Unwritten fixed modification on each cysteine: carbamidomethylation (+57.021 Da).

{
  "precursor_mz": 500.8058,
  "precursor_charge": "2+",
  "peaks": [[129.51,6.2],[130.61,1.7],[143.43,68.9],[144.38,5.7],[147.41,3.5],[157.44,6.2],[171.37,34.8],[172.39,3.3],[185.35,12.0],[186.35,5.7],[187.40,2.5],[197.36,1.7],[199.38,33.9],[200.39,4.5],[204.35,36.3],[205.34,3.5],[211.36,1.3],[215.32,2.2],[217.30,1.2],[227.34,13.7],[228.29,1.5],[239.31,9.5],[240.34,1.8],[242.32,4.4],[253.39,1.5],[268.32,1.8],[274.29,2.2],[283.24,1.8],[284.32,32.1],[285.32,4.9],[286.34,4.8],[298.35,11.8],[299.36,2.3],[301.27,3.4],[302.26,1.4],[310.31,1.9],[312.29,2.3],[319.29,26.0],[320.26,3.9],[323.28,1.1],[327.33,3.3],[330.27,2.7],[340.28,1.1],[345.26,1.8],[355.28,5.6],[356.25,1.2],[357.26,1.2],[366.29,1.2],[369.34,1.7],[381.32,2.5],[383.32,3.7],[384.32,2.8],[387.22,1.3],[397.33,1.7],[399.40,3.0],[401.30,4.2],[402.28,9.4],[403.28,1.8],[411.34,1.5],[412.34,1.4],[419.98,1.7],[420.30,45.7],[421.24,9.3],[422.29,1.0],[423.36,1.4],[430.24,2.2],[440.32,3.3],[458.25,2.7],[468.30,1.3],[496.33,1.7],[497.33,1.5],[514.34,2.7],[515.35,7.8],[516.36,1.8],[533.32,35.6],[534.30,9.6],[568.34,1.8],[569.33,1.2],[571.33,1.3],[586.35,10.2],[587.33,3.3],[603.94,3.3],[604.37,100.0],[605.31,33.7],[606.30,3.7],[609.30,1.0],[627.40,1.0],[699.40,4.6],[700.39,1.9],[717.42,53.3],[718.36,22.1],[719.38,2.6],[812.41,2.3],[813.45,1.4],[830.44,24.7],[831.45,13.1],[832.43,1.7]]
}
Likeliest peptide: GILIALTDGK [almost certain, 99%]
Modified residues: none; Chemical formula: C45H81N11O14; Explained intensity: 69%; Cleavages seen: 7 of 9; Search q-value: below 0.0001; Source protein: Nitrogenase molybdenum-iron protein beta chain (nifK, O84930); Protein positions: 202-211; Observed mass: 999.597 Da; Residues whose order the peaks leave open: G1-I2, G9-K10
Peak annotations: [(143.43, "a2+"), (171.37, "b2+"), (204.35, "y2+"), (284.32, "b3+"), (301.27, "y3-H2O+"), (319.29, "y3+"), (402.28, "y4-H2O+"), (420.30, "y4+"), (421.24, "y4+ 13C"), (515.35, "y5-H2O+"), (533.32, "y5+"), (534.30, "y5+ 13C"), (586.35, "y6-H2O+"), (604.37, "y6+"), (605.31, "y6+ 13C"), (699.40, "y7-H2O+"), (700.39, "y7-H2O+ 13C"), (717.42, "y7+"), (718.36, "y7+ 13C"), (830.44, "y8+"), (831.45, "y8+ 13C")]

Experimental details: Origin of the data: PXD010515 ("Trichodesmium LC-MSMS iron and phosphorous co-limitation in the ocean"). Organism of origin: Trichodesmium erythraeum IMS101. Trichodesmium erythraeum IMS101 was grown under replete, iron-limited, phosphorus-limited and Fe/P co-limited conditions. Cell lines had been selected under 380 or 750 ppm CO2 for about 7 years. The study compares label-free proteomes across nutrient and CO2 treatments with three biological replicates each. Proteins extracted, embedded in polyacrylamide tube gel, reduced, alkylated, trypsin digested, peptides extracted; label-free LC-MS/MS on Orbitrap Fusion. Proteolysis: trypsin. Instrument for these spectra: Orbitrap Fusion. Fragment masses are of low resolution, good to about 0.5 m/z.